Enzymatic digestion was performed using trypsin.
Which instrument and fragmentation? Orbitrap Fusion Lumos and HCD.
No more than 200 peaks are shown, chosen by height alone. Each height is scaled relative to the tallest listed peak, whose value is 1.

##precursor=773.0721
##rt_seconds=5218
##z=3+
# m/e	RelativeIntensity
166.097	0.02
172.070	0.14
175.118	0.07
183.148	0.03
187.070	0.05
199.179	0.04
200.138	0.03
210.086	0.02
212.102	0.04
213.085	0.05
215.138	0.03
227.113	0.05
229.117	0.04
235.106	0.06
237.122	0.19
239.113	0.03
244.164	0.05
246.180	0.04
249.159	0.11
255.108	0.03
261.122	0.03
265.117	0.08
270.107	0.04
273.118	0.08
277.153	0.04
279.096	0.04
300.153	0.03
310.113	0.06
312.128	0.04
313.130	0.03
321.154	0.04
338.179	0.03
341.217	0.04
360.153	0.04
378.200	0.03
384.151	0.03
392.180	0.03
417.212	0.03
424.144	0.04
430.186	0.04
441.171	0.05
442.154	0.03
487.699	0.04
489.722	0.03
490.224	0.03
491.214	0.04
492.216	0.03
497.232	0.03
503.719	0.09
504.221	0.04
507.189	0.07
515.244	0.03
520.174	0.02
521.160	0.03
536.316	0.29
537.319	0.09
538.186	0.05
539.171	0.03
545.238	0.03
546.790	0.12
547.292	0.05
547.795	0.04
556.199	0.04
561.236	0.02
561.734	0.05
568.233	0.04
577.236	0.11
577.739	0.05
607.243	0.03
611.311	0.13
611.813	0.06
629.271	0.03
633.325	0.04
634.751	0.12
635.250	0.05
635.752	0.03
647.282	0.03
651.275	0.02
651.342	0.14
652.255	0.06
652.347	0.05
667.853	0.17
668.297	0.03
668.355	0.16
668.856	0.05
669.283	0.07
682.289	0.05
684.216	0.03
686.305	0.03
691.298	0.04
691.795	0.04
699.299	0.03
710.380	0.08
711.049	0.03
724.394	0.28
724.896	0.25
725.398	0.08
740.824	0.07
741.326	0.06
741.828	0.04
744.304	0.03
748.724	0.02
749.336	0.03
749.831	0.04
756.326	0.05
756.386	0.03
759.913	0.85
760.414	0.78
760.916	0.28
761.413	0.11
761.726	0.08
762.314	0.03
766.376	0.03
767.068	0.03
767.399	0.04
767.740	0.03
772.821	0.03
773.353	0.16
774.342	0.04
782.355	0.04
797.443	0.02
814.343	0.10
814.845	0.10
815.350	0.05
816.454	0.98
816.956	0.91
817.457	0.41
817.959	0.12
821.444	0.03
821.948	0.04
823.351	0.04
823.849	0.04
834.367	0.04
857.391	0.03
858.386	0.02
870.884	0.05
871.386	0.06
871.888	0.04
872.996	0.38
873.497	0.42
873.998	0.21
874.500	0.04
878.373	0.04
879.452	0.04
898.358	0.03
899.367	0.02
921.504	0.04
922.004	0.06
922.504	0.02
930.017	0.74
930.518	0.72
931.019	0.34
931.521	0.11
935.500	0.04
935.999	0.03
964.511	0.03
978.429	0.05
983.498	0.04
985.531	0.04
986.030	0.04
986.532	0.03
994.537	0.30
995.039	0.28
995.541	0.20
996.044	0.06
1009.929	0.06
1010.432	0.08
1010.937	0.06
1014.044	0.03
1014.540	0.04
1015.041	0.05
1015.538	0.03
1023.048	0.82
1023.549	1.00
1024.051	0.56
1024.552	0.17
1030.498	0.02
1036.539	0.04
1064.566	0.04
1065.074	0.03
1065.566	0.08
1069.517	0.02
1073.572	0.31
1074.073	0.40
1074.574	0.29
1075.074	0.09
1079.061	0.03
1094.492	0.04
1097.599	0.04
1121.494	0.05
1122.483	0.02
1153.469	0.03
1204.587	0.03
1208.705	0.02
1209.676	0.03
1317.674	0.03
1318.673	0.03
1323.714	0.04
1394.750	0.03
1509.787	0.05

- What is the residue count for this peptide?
  Peptide length = 21 residues.

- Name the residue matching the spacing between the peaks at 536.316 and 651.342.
  The gap equals 115.026 and corresponds to asparagine (N) with deamidation, which has a residue mass of 115.027.

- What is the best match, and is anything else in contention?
  - GNTGENLLALLEGRLDN(deam)VVYR [99%]

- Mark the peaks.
  172.070 b2 | 175.118 y1 | 187.070 GE internal | 229.117 LD internal | 255.108 b3-H2O | 273.118 b3 | 300.153 LEG internal | 312.128 b4-H2O | 321.154 y2-NH3 | 338.179 y2 | 341.217 NLL internal | 441.171 b5-H2O | 442.154 b5-NH3 | 536.316 y4 | 537.319 y4 isotope | 546.790 y9++ | 547.292 y9++ isotope | 547.795 y9++ 2nd isotope | 556.199 b6-NH3 | 611.311 y10++ | 611.813 y10++ isotope | 651.342 y5 | 652.347 y5 isotope | 667.853 y11++ | 668.297 b7-H2O | 668.355 y11++ isotope | 668.856 y11++ 2nd isotope | 669.283 b7-NH3 | 686.305 b7 | 724.394 y12++ | 724.896 y12++ isotope | 725.398 y12++ 2nd isotope | 749.336 y6-NH3 | 759.913 y13++ | 760.414 y13++ isotope | 760.916 y13++ 2nd isotope | 761.413 y13++ 3rd isotope | 767.068 precursor-H2O+++ | 767.399 precursor-NH3+++ | 767.740 precursor-NH3+++ isotope | 816.454 y14++ | 816.956 y14++ isotope | 817.457 y14++ 2nd isotope | 817.959 y14++ 3rd isotope | 872.996 y15++ | 873.497 y15++ isotope | 873.998 y15++ 2nd isotope | 874.500 y15++ 3rd isotope | 879.452 y7 | 921.504 y16-NH3++ | 922.004 y16-NH3++ isotope | 922.504 y16-NH3++ 2nd isotope | 930.017 y16++ | 930.518 y16++ isotope | 931.019 y16++ 2nd isotope | 931.521 y16++ 3rd isotope | 985.531 y17-H2O++ | 986.030 y17-H2O++ isotope | 986.532 y17-H2O++ 2nd isotope | 994.537 y17++ | 995.039 y17++ isotope | 995.541 y17++ 2nd isotope | 996.044 y17++ 3rd isotope | 1014.044 y18-H2O++ | 1014.540 y18-H2O++ isotope | 1015.041 y18-H2O++ 2nd isotope | 1015.538 y18-H2O++ 3rd isotope | 1023.048 y18++ | 1023.549 y18++ isotope | 1024.051 y18++ 2nd isotope | 1024.552 y18++ 3rd isotope | 1064.566 y19-H2O++ | 1065.074 y19-H2O++ isotope | 1073.572 y19++ | 1074.073 y19++ isotope | 1074.574 y19++ 2nd isotope | 1075.074 y19++ 3rd isotope | 1204.587 y10-NH3 | 1317.674 y11-NH3 | 1318.673 y11-NH3 isotope